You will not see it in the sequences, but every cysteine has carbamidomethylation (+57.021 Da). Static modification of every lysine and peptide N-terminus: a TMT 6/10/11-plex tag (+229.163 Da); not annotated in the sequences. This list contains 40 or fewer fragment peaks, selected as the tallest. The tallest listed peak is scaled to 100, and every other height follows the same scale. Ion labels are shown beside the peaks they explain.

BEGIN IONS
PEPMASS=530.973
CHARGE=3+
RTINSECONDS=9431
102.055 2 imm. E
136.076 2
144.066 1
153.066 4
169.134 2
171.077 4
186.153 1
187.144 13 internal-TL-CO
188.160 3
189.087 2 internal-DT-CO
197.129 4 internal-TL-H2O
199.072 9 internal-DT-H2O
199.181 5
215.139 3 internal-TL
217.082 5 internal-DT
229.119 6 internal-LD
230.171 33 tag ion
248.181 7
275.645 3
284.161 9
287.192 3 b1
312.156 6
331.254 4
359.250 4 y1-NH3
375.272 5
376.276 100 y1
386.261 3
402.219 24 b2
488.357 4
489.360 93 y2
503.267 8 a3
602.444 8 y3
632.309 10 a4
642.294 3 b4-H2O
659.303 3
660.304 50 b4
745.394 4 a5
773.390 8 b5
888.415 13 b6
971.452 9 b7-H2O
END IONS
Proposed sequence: GDEELDTLIK
How sure: firm, 99%
Modified residues: only the fixed ones
Elemental formula: C64[13C]8H121N13[15N]2O24
Calculated mass: 1589.8918 Da
Share of listed intensity explained: 86%
Bonds covered: 8 of 9
Protein: Histone H2A (EHUX00137_LOCUS16583, R1F8A1)
Position in protein: 93-102
Taxon: Emiliania huxleyi
Observed mass: 1589.897 Da
Order not fixed by the main ion series: none

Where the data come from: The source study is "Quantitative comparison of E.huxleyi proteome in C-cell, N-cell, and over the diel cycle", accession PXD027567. Sample: Emiliania huxleyi. Proteins were subjected to digestion with trypsin. Peptides were fragmented with HCD and the spectra were recorded on Q Exactive HF.